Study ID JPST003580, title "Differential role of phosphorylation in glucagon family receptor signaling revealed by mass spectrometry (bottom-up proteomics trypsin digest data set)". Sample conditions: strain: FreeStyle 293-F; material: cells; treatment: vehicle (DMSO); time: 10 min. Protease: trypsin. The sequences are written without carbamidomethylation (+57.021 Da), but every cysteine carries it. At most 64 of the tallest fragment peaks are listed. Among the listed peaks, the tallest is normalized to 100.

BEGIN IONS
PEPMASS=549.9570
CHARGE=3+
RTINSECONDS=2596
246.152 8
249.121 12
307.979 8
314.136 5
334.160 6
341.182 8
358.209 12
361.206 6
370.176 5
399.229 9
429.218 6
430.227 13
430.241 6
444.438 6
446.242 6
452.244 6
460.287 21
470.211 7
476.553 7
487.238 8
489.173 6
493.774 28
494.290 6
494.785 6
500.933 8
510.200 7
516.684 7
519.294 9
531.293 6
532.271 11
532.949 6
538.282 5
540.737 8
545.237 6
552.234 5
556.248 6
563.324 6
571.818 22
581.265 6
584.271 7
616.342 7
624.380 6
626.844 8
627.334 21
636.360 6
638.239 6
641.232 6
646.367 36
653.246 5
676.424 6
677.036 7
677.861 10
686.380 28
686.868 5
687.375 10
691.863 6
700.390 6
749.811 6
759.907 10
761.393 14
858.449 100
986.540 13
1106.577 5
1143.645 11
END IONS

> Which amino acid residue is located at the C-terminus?
R (arginine).

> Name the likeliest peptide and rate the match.
#1 EFTQGVKPDWTIAR (confidence 0.99)

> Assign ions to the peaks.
[(246.15, "y2"), (249.12, "a2"), (341.18, "int. KPD"), (460.29, "y4"), (493.77, "y8^2"), (545.24, "b5-18"), (571.82, "y10^2"), (626.84, "y11-18^2"), (627.33, "y11-17^2"), (646.37, "y5"), (677.86, "y12-17^2"), (759.91, "y13^2"), (761.39, "y6"), (858.45, "y7"), (986.54, "y8")]

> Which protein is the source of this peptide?
m-AAA protease-interacting protein 1, mitochondrial (MAIP1, Q8WWC4), residues 270 to 283.

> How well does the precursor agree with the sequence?
The calculated value is m/z 549.9545, and the resulting error is +4.6 ppm.

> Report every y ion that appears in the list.
y2, y4, y5, y6, y7, y8, y10 and y13.

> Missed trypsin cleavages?
There are none.